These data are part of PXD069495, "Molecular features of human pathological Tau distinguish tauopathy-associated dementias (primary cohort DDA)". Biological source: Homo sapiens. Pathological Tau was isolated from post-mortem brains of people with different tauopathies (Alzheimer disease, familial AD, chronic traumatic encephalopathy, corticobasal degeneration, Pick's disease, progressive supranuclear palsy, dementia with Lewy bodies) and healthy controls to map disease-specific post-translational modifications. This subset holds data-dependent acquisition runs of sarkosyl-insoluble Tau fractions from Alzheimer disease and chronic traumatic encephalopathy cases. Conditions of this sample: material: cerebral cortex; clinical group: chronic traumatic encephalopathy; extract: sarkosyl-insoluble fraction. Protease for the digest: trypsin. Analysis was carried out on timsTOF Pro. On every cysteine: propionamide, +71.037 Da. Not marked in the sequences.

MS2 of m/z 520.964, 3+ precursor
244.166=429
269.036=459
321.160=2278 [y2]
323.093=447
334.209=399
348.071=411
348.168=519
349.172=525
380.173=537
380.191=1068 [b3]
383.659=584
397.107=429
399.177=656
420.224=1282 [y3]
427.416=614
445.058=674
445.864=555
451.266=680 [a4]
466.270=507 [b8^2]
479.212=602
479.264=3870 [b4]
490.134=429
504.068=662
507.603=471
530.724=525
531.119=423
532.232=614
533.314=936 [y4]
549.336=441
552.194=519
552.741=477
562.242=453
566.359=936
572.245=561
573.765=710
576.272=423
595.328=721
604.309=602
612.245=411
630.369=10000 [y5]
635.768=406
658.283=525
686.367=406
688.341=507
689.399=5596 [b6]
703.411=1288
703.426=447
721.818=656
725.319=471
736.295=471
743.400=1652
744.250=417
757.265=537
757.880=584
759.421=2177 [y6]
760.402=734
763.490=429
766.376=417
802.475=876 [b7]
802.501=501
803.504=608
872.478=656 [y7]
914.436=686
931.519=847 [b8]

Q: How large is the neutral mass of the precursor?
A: First m/z − 1.00728, then × 3: 1559.870 Da.

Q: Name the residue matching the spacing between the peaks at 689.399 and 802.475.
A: The match is leucine or isoleucine (L/I): gap 113.076, residue mass 113.084.

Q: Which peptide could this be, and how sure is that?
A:
1. IHEVPLLEPLVCK	high, 99%

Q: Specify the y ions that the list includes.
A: y2, y3, y4, y5, y6 and y7.

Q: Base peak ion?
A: m/z 630.369: y5, the last 5 residues (PLVCK), charge 1+.

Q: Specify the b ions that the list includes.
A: b3, b4, b6, b7 and b8.

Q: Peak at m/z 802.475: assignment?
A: The ion at m/z 802.475 is b7, corresponding to the first 7 residues (IHEVPLL), charge 1+.